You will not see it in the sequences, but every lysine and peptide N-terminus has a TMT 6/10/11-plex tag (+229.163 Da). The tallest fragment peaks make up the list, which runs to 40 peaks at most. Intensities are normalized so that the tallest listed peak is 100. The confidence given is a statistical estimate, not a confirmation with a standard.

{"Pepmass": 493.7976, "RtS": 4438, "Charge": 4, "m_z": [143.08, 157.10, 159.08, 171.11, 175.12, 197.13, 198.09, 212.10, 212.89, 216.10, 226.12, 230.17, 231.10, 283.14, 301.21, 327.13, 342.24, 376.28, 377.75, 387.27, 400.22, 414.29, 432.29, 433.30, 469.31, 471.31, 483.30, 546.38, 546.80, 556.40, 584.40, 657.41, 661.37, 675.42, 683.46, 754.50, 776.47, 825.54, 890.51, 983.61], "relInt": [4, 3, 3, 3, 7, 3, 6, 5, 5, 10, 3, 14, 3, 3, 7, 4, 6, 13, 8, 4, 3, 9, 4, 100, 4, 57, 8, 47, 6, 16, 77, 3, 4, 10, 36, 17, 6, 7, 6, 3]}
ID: ALGIVAATGVNTEIGK, probability 99%
Mods: only the fixed ones; Precursor mass error: -8.0 ppm; Cleavages seen: 14 of 15; Source protein: Calcium-transporting ATPase (ATP2A1, A0A5F5PZQ9); Location: 219-234; Order not fixed by the main ion series: T8-G9
Assignments: 143.08 [int(AA)]; 157.10 [int(GV)]; 159.08 [int(TG)]; 171.11 [int(LG)]; 198.09 [int(NT-H2O)]; 216.10 [int(NT)]; 230.17 [cleaved tag]; 231.10 [int(TE)]; 301.21 [b1]; 376.28 [y1]; 414.29 [b2]; 433.30 [y2]; 471.31 [b3]; 546.38 [y3]; 556.40 [a4]; 584.40 [b4]; 657.41 [y4-H2O]; 675.42 [y4]; 683.46 [b5]; 754.50 [b6]; 776.47 [y5]; 825.54 [b7]; 890.51 [y6]; 983.61 [b9]

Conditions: The sample was prepared from Equus caballus. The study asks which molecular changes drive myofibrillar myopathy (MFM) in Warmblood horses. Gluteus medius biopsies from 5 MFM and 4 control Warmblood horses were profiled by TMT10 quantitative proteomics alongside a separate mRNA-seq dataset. Conditions of this sample: strain: Warmblood; material: gluteus medius muscle; mixed groups: myofibrillar myopathy and control horses in one TMT10 set; extract: RIPA buffer protein extract, tryptic peptides. Digestion of the proteins employed trypsin. Note that the instrument was Q Exactive HF.